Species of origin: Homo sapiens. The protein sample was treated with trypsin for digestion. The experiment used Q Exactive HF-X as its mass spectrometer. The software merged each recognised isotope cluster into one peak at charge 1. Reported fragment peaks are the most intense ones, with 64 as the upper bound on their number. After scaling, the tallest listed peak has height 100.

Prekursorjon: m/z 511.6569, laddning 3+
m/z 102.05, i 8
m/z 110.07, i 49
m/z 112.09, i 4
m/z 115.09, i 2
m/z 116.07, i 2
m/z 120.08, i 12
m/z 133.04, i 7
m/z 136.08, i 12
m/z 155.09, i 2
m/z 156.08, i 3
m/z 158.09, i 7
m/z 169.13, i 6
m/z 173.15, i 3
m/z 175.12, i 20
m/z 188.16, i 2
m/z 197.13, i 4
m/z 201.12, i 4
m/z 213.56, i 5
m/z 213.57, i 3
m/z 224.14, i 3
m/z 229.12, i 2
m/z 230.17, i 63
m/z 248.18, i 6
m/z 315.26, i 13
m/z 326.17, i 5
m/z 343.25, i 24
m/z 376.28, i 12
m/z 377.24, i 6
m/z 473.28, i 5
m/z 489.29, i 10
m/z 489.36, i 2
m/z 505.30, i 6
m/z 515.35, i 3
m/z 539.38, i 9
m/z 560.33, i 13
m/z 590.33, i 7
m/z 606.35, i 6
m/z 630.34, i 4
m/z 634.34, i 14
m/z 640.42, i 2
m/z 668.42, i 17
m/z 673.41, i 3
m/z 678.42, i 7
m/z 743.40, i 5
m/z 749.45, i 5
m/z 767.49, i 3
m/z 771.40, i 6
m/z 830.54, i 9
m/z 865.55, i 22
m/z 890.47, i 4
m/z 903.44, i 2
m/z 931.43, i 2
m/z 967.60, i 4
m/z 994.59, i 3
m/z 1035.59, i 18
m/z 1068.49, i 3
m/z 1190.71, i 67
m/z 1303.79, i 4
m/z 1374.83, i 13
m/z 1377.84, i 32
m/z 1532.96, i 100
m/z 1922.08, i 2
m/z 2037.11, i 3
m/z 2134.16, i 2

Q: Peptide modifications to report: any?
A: Yes. Modification entry: a TMT 6/10/11-plex tag on the N-terminus and a TMT 6/10/11-plex tag on K8.

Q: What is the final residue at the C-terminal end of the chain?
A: Arginine [R].

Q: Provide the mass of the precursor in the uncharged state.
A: Take the m/z, subtract 1.00728, multiply what remains by 3, and you get 1531.949 Da.

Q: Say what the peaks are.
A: immonium E 102.05, immonium R-17 112.09, immonium Y 136.08, y1-17 158.09, y1 175.12, whole tag 230.17, a1 315.26, int. PVE 326.17, b1 343.25, y6-17^2 489.29, y2-17 515.35, b3 539.38, a4 640.42, b4 668.42, y3-17 678.42, y4-17 749.45, b5 767.49, y5 865.55, y6 994.59, y8 1190.71, prec 1532.96

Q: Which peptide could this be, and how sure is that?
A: [+229.1629]-LPVEVAYK[+229.1629]R (0.99)

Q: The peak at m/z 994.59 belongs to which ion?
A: m/z 994.59 represents y6, namely the last 6 residues (EVAYKR), charge 1+.

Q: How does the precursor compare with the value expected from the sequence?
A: The m/z calculates to 511.6570, so the error is -0.2 ppm.